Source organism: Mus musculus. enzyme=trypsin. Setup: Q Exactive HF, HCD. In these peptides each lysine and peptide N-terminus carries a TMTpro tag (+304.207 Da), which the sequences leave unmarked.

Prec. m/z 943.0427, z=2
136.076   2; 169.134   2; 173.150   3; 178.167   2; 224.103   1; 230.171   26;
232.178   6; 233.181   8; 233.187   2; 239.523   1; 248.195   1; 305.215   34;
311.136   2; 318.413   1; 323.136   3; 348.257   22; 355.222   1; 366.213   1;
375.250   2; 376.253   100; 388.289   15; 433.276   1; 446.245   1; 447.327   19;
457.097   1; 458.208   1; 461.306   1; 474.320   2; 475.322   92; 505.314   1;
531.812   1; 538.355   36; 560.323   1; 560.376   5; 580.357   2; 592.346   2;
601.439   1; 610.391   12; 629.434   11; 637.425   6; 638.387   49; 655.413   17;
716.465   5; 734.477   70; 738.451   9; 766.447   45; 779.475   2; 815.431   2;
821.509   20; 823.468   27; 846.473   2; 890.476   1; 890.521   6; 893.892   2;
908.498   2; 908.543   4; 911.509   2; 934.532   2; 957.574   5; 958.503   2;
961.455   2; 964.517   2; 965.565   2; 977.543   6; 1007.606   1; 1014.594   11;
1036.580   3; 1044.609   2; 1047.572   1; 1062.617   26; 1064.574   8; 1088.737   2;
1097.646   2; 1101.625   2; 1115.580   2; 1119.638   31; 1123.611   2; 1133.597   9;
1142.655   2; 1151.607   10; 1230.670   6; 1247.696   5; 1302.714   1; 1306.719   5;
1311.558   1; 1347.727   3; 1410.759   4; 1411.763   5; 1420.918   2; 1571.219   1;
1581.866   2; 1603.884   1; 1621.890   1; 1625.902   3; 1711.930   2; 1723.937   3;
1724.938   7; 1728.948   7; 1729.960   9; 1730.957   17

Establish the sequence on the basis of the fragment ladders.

Taking the precursor at m/z 943.0427 with its charge of 2+, we get a neutral mass of 1884.071 Da.

The y ions, taken from the C-terminus, build up from water plus a proton (19.018):
y2 538.355: +519.337 = a gap that fits K(+304.21) + S (order open)
y3 637.425: +99.070 = V
y4 734.477: +97.052 = P
y5 821.509: +87.032 = S
y6 908.543: +87.034 = S
y7 965.565: +57.022 = G
y8 1062.617: +97.052 = P
y9 1119.638: +57.021 = G
y10 1247.696: +128.058 = Q
y11 1410.759: +163.063 = Y
From the last y ion to the intact peptide (MH+): 474.32 = a gap that fits A + V, or G + L/I, after taking off the terminal +304.21 (order open)

b ladder, read from the N-terminal end, beginning with a proton (1.007):
b1 376.253: +375.246 = A with the terminal +304.21
b2 475.322: +99.069 = V
b3 638.387: +163.065 = Y
b4 766.447: +128.060 = Q
b5 823.468: +57.021 = G
b7 977.543: +154.075 = a gap that fits G + P (order open)
b8 1064.574: +87.031 = S
b9 1151.607: +87.033 = S
b11 1347.727: +196.120 = a gap that fits P + V (order open)
Spacing between the final b ion and MH+ minus water: 519.34 = a gap that fits K(+304.21) + S (order open)

Result: AVYQGPGSSPV<gap 519.337>, incomplete where a mass is shown.

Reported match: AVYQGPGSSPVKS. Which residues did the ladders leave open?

K(tmtpro)S accounts for the 519.337 gap (calc. 519.334).
Total: 1884.060 Da calculated, 1884.071 Da from the precursor.

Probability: 99%
Identified fragments: 136.076 is imm(Y); 305.215 is whole tag; 348.257 is a1; 376.253 is b1; 447.327 is a2; 475.322 is b2; 531.812 is y8^2; 538.355 is y2; 560.323 is y9^2; 610.391 is a3; 629.434 is int. PVK; 637.425 is y3; 638.387 is b3; 716.465 is y4-H2O; 734.477 is y4; 738.451 is a4; 766.447 is b4; 821.509 is y5; 823.468 is b5; 890.521 is b12^2; 908.543 is y6; 934.532 is prec-NH3^2; 965.565 is y7; 977.543 is b7; 1036.580 is a8; 1044.609 is y8-H2O; 1062.617 is y8; 1064.574 is b8; 1101.625 is y9-H2O; 1119.638 is y9; 1123.611 is a9; 1133.597 is b9-H2O; 1151.607 is b9; 1230.670 is y10-NH3; 1247.696 is y10; 1347.727 is b11; 1410.759 is y11; 1411.763 is y11 M+1